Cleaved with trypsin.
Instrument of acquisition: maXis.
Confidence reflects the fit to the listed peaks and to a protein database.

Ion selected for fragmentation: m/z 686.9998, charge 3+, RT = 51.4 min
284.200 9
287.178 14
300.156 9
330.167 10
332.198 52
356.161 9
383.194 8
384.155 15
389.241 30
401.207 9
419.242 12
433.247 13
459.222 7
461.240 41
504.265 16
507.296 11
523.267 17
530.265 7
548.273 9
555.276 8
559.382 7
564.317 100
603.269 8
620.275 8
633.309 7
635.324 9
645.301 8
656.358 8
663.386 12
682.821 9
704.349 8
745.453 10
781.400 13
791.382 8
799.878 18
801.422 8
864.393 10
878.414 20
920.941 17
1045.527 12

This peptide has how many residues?
Length: 18 residues.

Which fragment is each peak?
y3 (389.241), y4 (504.265), y5 (633.309), y6 (704.349), y7 (791.382), y8 (878.414), y12²⁺ (682.821), y14²⁺ (799.878), y15²⁺ (864.393), y16²⁺ (920.941), b3 (332.198), b4 (461.240), b5 (548.273), y10-H2O (1045.527), y10-H2O²⁺ (523.267), b5-H2O (530.265), a4 (433.247), int. LES (330.167), int. ALES (401.207)

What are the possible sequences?
FALESFWDGKSSAEDLEK, near certain

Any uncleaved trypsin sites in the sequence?
It contains 1, located after K10.

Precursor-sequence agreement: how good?
From the calculated m/z, 686.9933, an error of +9.4 ppm follows.

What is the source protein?
5-methyltetrahydropteroyltriglutamate--homocysteine S-methyltransferase (LOC123446921, A0A8I6XF00), residues 19 to 36; it is shared, with other genes numbering 5.